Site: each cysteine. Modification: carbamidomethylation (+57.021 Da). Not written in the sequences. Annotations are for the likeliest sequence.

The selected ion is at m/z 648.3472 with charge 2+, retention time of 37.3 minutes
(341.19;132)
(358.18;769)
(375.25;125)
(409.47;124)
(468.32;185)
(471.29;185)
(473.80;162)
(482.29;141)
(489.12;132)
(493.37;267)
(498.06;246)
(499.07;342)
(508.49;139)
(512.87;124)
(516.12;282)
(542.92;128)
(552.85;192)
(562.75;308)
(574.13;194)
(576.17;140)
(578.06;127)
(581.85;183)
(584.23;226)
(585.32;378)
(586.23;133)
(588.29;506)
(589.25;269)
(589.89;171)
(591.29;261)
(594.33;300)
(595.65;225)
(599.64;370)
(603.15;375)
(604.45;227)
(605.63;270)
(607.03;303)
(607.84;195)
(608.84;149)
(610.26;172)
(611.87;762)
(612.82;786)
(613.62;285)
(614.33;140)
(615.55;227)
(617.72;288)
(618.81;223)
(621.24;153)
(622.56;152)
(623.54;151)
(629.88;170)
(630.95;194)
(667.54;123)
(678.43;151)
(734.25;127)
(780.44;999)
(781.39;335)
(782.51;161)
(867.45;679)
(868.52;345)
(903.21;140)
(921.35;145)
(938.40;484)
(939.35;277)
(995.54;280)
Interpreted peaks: 780.44 y7; 358.18 y3; 867.45 y8; 938.40 b9; 868.52 y8 13C; 499.07 b5-NH3; 781.39 y7 13C; 562.75 y10^2+; 516.12 b5; 995.54 y9; 939.35 b9 13C; 584.23 y5; 471.29 y4
Candidate: GNEQSPVLINPK
Estimated confidence: 99%
Mods: none
Elemental formula: C56H94N16O19
Calculated monoisotopic mass: 1294.6881 Da
Matched intensity: 33%
Bond coverage: 7 of 11
Taxon: Pseudomonas putida
Precursor neutral mass: 1294.680 Da

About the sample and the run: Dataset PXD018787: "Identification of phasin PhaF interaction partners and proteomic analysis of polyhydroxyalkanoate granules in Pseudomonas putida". The sample was sourced from Pseudomonas putida KT2440. Proteins were subjected to digestion with trypsin. The fragmentation method was CID, and the measurements were made on LTQ Orbitrap Velos. Low-resolution MS/MS; allow 0.5 m/z on fragment masses.